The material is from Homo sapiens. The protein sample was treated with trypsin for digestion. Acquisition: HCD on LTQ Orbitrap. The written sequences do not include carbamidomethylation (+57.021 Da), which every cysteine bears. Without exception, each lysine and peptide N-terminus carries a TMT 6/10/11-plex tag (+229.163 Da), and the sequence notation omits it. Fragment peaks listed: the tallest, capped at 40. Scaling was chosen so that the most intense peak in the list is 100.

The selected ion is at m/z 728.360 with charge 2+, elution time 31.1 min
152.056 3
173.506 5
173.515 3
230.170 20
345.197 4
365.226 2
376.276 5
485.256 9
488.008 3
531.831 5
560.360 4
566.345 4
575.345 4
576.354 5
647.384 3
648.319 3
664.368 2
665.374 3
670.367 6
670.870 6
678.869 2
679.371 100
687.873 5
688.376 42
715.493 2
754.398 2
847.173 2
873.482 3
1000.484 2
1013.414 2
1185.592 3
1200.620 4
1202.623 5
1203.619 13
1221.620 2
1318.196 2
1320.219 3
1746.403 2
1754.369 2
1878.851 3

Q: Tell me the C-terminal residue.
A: It is lysine (K).

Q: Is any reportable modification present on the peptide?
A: Modified: yes (phosphorylation on S3).

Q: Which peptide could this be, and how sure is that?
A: DAS(+79.97)PESPSK, probability 99%

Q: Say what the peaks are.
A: {"230.170": "intact tag", "345.197": "b1", "376.276": "y1", "485.256": "b3-H3PO4", "560.360": "y3", "679.371": "precursor-H3PO4++", "873.482": "y6"}

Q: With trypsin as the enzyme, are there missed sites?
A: No, none.

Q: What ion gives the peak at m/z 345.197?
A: At m/z 345.197: b1, corresponding to the first residue (D), charge 1+.

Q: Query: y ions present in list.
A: y1, y3 and y6.